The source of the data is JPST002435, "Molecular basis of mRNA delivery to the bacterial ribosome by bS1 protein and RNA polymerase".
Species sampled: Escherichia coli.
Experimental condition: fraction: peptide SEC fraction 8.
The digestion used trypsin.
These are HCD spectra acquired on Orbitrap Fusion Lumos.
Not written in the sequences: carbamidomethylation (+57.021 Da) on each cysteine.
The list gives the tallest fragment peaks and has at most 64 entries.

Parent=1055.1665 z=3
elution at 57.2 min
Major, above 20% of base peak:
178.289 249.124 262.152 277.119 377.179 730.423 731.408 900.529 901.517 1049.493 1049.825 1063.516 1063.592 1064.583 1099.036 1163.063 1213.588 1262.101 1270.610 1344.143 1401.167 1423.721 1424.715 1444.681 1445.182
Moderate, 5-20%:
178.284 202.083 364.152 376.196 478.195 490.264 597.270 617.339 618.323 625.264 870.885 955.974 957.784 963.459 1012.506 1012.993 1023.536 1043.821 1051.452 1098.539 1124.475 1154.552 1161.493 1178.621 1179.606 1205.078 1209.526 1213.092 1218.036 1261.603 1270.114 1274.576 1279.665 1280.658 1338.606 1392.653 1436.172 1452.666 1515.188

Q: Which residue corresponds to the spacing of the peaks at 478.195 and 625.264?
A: Measured gap 147.069 versus residue mass 147.068: a match to phenylalanine (F).

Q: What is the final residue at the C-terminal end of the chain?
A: R (arginine).

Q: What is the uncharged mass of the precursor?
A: 3162.478 Da, which is the difference m/z − 1.00728 multiplied by 3.

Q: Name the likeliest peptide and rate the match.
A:
1) FESNFNTQATNRNTDGSTDYGILQINSR | high, 99%

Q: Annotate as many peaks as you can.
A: 262.152 -> y2, 376.196 -> y3, 617.339 -> y5, 730.423 -> y6, 900.529 -> y8, 1063.592 -> y9, 1178.621 -> y10, 1279.665 -> y11, 1423.721 -> y13, 1012.506 -> y18(2+), 1098.539 -> y20(2+), 1213.092 -> y22(2+), 1270.114 -> y23(2+), 277.119 -> b2, 364.152 -> b3, 478.195 -> b4, 625.264 -> b5, 870.885 -> b15(2+), 1261.603 -> y23-17(2+), 249.124 -> a2, 597.270 -> a5, 1049.493 -> prec-17(3+), 1049.825 -> prec-17(3+) isotope, 1262.101 -> y23-17(2+) isotope, 1280.658 -> y11 isotope

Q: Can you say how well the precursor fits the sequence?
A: Theoretical m/z = 1055.1607, thus error = +5.5 ppm.